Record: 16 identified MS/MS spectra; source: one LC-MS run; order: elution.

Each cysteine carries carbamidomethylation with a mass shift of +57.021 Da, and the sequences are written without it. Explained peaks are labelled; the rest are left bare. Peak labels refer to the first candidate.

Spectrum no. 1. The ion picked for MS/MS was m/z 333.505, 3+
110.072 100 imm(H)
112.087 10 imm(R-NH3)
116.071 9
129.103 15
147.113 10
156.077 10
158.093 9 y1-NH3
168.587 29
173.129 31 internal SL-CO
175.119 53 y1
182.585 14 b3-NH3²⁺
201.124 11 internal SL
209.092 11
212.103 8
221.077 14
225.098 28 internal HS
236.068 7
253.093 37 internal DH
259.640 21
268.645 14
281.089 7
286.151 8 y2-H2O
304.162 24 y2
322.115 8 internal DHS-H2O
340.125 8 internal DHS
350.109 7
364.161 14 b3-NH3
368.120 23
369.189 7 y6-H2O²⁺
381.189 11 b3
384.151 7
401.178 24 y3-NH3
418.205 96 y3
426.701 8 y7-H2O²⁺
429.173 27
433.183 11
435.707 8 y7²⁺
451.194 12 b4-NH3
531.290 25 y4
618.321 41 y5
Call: KDHSLNER
Probability correct: 99%
Molecular formula: C40H67N15O15
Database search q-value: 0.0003
Residues the ladder does not order: D2-H3

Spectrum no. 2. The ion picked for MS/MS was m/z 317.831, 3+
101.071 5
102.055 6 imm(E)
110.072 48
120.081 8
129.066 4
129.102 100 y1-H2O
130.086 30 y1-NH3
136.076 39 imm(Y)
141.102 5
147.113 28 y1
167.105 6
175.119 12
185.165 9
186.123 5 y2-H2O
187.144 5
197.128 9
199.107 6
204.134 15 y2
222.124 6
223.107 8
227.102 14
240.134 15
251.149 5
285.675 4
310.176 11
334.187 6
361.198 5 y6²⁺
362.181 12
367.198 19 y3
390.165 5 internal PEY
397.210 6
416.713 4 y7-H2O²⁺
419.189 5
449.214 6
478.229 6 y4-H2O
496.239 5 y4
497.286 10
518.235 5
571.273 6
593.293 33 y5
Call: TEKPEYGK
Probability correct: 99%
Molecular formula: C42H66N10O15
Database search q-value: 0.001
Residues the ladder does not order: T1-E2

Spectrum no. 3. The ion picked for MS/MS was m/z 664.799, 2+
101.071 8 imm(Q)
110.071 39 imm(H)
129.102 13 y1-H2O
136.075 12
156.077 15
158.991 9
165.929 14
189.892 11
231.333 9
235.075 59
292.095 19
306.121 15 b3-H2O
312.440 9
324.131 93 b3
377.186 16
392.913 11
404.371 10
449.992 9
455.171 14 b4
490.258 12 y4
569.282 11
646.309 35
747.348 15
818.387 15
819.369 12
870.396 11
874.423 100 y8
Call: ADHMPASETNQK
Probability correct: 90%
Molecular formula: C53H85N17O21S
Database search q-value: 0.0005
Residues the ladder does not order: A1-H3, P5-E8, T9-K12

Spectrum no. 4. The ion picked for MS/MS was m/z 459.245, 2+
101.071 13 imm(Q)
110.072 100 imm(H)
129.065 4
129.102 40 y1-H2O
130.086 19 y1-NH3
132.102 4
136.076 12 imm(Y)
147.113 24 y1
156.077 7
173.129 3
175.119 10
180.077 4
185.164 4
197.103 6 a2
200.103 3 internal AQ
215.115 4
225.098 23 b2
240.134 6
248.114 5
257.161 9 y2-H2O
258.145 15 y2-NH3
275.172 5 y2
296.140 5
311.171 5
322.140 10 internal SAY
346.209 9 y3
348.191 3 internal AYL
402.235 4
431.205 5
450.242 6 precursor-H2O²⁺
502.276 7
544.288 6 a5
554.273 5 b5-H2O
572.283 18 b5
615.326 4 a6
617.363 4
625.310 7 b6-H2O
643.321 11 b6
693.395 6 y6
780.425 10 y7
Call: HSAYLAQK
Probability correct: 99%
Molecular formula: C41H64N12O12
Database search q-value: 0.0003
Residues the ladder does not order: A3-L5

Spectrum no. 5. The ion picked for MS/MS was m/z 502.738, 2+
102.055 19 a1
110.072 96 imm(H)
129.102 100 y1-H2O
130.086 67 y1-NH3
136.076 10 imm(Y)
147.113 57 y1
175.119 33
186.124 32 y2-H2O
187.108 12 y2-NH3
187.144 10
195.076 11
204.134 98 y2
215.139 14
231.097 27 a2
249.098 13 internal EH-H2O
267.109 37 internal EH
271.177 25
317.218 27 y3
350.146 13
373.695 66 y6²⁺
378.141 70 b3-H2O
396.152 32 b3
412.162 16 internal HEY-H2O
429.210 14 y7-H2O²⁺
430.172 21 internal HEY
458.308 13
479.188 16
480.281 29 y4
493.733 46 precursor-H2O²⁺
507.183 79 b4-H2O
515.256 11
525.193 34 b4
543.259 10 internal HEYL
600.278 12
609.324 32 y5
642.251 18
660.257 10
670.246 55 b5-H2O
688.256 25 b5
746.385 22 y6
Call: EEHEYLGK
Probability correct: 99%
Molecular formula: C44H65N11O16
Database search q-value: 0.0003
Residues the ladder does not order: none

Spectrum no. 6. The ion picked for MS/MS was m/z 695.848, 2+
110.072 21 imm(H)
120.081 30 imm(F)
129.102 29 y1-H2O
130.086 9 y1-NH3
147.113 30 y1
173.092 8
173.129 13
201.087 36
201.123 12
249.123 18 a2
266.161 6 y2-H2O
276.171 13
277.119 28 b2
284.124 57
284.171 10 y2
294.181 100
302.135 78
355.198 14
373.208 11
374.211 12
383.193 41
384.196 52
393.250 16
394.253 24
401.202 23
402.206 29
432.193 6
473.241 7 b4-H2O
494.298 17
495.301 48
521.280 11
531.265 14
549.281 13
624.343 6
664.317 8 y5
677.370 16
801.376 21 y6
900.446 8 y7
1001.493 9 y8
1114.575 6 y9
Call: FELTVHDQHHK
Probability correct: 99%
Molecular formula: C62H91N19O18
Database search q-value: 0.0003
Residues the ladder does not order: F1-E2, D7-H9

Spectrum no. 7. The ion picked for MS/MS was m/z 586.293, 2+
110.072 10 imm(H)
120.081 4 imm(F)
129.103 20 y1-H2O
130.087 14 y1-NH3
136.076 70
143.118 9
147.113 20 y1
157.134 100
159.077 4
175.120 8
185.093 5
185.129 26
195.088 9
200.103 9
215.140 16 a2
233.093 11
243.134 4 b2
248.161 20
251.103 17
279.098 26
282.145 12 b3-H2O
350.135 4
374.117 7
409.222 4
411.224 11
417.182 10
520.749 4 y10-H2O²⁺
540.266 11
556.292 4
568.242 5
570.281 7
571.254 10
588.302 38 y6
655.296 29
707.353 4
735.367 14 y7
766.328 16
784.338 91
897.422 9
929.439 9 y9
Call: IEGHFPGASEK
Probability correct: 90%
Molecular formula: C52H78N14O17
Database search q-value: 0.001
Residues the ladder does not order: I1-E2, G3-H4, P6-E10

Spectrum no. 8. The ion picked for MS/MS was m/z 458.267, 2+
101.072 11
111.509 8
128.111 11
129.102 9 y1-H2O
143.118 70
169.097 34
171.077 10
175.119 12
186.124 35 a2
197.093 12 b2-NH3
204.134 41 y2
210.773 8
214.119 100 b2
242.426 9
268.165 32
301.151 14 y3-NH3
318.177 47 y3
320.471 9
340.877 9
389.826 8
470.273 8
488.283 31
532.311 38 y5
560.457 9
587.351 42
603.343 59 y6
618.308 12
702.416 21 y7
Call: VNVATINGK
Probability correct: 99%
Molecular formula: C39H70N12O13
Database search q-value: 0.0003
Residues the ladder does not order: V1-N2, T5-I6, G8-K9

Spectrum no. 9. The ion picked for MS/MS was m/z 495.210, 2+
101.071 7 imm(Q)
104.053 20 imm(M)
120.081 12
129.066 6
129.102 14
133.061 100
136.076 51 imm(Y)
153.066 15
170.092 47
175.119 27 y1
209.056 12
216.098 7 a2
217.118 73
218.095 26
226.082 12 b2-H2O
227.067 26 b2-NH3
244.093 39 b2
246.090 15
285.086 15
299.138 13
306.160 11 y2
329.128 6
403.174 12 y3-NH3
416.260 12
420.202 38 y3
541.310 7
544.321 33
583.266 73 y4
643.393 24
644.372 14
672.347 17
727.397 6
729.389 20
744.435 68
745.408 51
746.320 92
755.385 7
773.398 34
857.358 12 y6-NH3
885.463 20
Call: DQYYNMR
Probability correct: 99%
Molecular formula: C42H60N12O14S
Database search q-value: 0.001
Residues the ladder does not order: D1-Q2

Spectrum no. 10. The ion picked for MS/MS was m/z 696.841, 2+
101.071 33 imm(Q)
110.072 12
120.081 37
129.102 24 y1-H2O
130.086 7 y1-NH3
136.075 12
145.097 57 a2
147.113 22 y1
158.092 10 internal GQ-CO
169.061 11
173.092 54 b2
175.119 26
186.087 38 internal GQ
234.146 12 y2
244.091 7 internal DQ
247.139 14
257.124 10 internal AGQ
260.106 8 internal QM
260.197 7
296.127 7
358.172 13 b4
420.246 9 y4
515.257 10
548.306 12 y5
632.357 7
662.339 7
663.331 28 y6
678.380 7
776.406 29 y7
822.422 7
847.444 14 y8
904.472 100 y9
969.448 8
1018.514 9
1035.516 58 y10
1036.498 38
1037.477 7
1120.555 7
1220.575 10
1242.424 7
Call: TAGQMGAIDQSVSK
Probability correct: 99%
Molecular formula: C56H97N17O22S
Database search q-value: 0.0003
Residues the ladder does not order: T1-A2, G3-Q4, S11-V12

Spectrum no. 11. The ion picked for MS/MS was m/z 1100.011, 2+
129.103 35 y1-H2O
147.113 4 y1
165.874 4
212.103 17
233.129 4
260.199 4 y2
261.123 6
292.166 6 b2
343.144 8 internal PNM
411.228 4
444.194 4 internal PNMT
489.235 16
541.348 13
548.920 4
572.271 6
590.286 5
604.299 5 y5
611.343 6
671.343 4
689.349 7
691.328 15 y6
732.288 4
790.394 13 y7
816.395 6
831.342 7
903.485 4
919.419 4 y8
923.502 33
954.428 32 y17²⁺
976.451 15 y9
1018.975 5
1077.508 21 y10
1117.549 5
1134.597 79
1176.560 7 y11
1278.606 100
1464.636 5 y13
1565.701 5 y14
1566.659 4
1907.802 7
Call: YKPNMTCQVTGEVSDDNLK
Probability correct: 99%
Molecular formula: C91H147N25O34S2
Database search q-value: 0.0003
Residues the ladder does not order: Y1-K2, P3-M5, C7-Q8, D15-N17

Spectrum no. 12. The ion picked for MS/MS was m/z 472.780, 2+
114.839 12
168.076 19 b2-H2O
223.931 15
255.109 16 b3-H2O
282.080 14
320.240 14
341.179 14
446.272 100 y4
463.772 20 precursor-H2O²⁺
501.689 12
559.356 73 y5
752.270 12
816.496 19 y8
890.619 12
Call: QGSIIGTLR
Probability correct: 90%
Molecular formula: C40H73N13O13
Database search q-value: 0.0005
Residues the ladder does not order: G2-I4, G6-R9

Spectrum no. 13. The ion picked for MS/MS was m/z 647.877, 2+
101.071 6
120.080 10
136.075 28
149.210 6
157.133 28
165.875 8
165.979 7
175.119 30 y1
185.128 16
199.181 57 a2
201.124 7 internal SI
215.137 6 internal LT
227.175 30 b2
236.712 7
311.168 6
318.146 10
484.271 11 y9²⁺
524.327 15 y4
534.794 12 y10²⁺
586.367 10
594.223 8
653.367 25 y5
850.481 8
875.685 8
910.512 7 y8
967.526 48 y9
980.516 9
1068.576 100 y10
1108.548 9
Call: LLTGGSIEHVLR
Probability correct: 99%
Molecular formula: C57H99N17O17
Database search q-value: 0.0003
Residues the ladder does not order: G5-I7, H9-L11

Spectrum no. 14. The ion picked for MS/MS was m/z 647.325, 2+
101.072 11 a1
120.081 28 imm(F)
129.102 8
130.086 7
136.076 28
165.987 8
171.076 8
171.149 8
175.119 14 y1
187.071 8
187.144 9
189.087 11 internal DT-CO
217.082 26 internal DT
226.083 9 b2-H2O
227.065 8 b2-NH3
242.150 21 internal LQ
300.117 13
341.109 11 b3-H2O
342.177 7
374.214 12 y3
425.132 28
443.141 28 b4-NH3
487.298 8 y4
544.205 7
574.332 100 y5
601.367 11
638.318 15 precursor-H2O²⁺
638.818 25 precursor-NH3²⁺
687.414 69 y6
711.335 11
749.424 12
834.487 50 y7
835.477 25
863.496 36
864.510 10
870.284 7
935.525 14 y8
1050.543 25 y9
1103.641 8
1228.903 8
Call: QDDTFISLQAR
Probability correct: 99%
Molecular formula: C55H88N16O20
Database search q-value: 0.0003
Residues the ladder does not order: Q1-D2, Q9-A10

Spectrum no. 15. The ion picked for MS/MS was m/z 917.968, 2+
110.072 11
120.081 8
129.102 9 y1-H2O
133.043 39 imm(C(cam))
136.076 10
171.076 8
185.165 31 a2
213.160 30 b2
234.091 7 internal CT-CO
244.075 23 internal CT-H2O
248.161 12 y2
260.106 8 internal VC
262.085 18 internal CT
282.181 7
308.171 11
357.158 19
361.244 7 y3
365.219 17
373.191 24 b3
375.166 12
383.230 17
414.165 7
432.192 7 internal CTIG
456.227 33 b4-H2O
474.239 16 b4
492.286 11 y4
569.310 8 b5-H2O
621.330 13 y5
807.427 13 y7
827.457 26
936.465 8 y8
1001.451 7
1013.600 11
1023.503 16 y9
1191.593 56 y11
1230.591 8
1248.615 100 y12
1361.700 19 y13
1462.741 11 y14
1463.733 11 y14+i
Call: IVCTIGPASESVEMLTK
Probability correct: 99%
Molecular formula: C78H135N19O27S2
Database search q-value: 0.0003
Residues the ladder does not order: I1-V2, P7-A8, S11-V12, T16-K17

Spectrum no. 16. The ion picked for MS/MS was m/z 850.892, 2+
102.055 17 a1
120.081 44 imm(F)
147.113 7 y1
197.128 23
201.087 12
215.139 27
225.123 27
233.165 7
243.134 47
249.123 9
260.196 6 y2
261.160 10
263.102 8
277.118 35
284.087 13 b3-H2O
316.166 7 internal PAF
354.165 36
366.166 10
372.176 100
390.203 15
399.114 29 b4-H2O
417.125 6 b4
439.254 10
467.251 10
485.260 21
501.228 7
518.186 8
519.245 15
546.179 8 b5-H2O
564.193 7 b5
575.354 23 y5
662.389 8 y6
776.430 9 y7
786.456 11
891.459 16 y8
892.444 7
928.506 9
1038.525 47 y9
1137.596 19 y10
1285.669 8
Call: EGDDFVFDNSPAFLK
Probability correct: 99%
Molecular formula: C78H109N17O26
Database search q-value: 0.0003
Residues the ladder does not order: E1-D4, P11-F13

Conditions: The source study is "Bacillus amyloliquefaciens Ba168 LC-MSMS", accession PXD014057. The sample is from Bacillus amyloliquefaciens. Sample details: strain: Ba168 (CGMCC 6462); material: culture supernatant proteins; medium: inorganic nitrogen medium (glucose, ammonium sulfate); time: 72 h; extract: ammonium sulfate precipitate, tryptic digest. Proteins were subjected to digestion with trypsin. What were the spectra measured on? Q Exactive.